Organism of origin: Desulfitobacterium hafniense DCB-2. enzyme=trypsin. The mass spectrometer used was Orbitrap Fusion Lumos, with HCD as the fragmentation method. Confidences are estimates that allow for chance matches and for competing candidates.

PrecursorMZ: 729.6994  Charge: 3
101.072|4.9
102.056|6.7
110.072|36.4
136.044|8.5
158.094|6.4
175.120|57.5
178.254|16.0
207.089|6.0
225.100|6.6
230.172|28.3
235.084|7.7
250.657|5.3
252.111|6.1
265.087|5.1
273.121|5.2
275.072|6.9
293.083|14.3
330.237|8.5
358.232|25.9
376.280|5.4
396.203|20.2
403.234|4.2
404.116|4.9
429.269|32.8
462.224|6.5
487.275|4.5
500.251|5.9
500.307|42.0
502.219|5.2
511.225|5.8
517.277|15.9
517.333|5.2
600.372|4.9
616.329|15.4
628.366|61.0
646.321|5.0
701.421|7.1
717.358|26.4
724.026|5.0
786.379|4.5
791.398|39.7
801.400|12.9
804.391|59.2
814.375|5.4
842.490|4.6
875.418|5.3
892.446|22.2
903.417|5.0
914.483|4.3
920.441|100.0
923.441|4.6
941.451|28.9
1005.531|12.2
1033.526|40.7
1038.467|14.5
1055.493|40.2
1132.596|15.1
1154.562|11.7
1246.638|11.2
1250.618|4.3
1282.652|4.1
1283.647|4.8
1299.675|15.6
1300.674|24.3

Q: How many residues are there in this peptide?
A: Residue count: 17.

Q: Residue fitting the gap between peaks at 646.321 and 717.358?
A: Here the gap is 71.037, a match for alanine (A) with its residue mass of 71.037.

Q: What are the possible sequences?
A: (tmt)-QAAQM(diox)ELVNHSAENLDR
Assignment confidence: 0.90

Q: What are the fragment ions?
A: immonium Q (101.072); immonium E (102.056); immonium H (110.072); y1-NH3 (158.094); y1 (175.120); internal-HS-H2O (207.089); internal-HS (225.100); intact tag (230.172); internal-NH (252.111); internal-M(diox)E-CO (265.087); y2-NH3 (273.121); internal-M(diox)E-H2O (275.072); internal-M(diox)E (293.083); a1 (330.237); b1 (358.232); y3 (403.234); b2 (429.269); y8-H2O++ (462.224); y4-NH3 (500.251); b3 (500.307); y4 (517.277); a4 (600.372); b4 (628.366); y5 (646.321); y6 (717.358); prec-NH3+++ (724.026); y7-H2O (786.379); b5 (791.398); y7 (804.391); a6 (892.446); b6-NH3 (903.417); b6 (920.441); y8-H2O (923.441); y8 (941.451); a7 (1005.531); b7 (1033.526); y9-NH3 (1038.467); y9 (1055.493); b8 (1132.596); y10 (1154.562); b9 (1246.638); y11-NH3 (1250.618)